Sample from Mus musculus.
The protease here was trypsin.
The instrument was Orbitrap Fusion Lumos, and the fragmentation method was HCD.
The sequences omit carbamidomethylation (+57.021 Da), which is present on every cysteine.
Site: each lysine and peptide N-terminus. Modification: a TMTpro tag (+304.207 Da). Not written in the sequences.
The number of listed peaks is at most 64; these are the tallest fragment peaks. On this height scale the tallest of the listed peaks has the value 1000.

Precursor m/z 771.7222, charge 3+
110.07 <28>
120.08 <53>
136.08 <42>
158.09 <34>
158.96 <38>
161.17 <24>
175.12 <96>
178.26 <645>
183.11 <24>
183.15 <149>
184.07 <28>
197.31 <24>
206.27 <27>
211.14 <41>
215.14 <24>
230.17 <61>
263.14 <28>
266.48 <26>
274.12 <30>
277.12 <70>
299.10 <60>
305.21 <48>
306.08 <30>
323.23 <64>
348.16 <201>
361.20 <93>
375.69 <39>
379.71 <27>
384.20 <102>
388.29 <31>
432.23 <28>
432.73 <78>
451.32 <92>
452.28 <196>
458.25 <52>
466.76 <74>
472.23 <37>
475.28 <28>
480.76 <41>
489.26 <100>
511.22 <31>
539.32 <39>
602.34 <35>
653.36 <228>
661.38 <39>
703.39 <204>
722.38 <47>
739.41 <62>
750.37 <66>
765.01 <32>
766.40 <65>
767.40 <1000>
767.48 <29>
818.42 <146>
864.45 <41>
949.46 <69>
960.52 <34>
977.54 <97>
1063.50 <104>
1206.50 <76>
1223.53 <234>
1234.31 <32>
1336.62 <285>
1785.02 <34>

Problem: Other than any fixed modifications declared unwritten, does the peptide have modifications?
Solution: No modifications to list.

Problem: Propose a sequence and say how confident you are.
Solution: FSNNPILCNMDTIQWR (0.99)

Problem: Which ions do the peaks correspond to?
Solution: 120.08 [immonium F], 158.09 [y1-NH3], 175.12 [y1], 183.15 [internal PI-CO], 211.14 [internal PI], 215.14 [internal TI], 274.12 [internal LC], 305.21 [cleaved tag], 361.20 [y2], 452.28 [b1], 472.23 [y3-NH3], 489.26 [y3], 539.32 [b2], 602.34 [y4], 653.36 [b3], 703.39 [y5], 739.41 [a4], 750.37 [b4-NH3], 767.40 [b4], 818.42 [y6], 864.45 [b5], 949.46 [y7], 960.52 [b6-NH3], 977.54 [b6], 1063.50 [y8], 1206.50 [y9-NH3], 1223.53 [y9], 1336.62 [y10]

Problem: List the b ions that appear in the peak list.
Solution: b1, b2, b3, b4, b5 and b6.

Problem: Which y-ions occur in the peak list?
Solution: y1, y2, y3, y4, y5, y6, y7, y8, y9 and y10.